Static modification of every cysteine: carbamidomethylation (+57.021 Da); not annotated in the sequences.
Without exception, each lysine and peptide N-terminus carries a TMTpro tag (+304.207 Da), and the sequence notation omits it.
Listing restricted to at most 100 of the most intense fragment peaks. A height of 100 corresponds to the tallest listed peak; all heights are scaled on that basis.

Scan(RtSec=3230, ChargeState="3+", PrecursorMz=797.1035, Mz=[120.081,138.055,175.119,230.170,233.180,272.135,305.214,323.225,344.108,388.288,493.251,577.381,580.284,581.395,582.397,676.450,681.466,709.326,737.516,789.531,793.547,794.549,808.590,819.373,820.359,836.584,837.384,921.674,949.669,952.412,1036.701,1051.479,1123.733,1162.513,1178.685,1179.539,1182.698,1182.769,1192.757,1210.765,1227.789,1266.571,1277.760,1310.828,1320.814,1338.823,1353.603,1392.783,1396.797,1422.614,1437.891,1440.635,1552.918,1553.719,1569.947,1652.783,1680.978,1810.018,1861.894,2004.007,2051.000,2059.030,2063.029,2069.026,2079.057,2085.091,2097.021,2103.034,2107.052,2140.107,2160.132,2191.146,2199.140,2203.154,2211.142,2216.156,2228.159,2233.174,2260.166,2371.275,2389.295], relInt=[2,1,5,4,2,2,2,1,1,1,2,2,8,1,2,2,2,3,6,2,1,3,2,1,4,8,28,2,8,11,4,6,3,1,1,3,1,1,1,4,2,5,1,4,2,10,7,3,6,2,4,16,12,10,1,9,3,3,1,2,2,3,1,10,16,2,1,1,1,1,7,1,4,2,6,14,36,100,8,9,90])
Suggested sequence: KVISSSQVDQESGFNR, 99%
Formula: C90[13C]14H171N25[15N]4O34 | Calculated mass: 2388.2894 Da | Backbone bonds with an ion: 13 of 15 | Protein's organism: Rattus norvegicus | Precursor neutral mass: 2388.289 Da | Stretches of unproven order: G13-N15
Matched peaks: {"imm(F)": 120.081, "y1": 175.119, "y2-NH3": 272.135, "intact tag": 305.214, "y4": 493.251, "y5": 580.284, "y6": 709.326, "b1": 737.516, "a2": 808.590, "y7-H2O": 819.373, "y7-NH3": 820.359, "b2": 836.584, "y7": 837.384, "a3": 921.674, "b3": 949.669, "y8": 952.412, "b4": 1036.701, "y9": 1051.479, "b5": 1123.733, "y10-NH3": 1162.513, "y10": 1179.539, "a6": 1182.769, "b6-H2O": 1192.757, "b6": 1210.765, "y11": 1266.571, "a7": 1310.828, "b7-H2O": 1320.814, "b7": 1338.823, "y12": 1353.603, "y13-H2O": 1422.614, "b8": 1437.891, "y13": 1440.635, "b9": 1552.918, "y14": 1553.719, "y15": 1652.783, "b10": 1680.978, "b11": 1810.018, "prec": 2389.295}

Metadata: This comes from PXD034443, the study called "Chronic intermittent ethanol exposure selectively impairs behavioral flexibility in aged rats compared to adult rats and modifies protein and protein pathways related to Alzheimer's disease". The sample was taken from Rattus norvegicus. Digestion was done with trypsin. Spectra were acquired on Q Exactive HF.